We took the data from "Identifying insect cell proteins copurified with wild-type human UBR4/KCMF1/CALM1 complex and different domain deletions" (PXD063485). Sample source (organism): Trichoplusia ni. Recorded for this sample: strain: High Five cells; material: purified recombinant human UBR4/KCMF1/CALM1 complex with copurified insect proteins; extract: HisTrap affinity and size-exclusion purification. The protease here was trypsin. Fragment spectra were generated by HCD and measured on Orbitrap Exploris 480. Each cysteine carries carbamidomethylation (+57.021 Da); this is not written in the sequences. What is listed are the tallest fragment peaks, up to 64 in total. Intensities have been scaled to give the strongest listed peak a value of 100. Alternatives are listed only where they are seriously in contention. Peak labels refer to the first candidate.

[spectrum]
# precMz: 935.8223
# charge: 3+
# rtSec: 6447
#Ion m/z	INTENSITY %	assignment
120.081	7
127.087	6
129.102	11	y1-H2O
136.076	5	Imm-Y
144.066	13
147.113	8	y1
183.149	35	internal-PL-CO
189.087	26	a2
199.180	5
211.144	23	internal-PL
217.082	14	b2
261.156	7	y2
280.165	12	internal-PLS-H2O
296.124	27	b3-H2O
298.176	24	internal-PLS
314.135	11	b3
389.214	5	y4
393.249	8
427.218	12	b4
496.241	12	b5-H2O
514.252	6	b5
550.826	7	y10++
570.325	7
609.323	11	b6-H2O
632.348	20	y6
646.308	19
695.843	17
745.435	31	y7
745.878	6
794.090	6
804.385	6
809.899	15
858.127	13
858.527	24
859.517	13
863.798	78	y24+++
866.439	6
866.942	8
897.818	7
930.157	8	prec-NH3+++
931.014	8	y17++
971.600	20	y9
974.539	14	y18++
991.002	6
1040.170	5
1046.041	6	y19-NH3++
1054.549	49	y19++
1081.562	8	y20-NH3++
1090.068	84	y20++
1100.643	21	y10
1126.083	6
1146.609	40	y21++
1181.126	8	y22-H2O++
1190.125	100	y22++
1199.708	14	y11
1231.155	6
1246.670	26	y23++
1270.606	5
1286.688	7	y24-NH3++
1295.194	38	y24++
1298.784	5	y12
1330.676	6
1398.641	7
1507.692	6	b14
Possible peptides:
- DTPLSLACSGGRYEVVELILSRGANK | 0.99
Modifications: only the fixed ones; Precursor error: -1.4 ppm; Explained intensity: 79%; Backbone bonds with an ion: 17 of 25; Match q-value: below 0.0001; Source protein: Ankyrin repeat domain-containing protein 17 isoform X1 (LOC113496677, A0A7E5VUF2); Protein positions: 1326-1351; Taxon: Trichoplusia ni; Order not fixed by the main ion series: D1-T2, G10-E14, S21-R22, G23-A24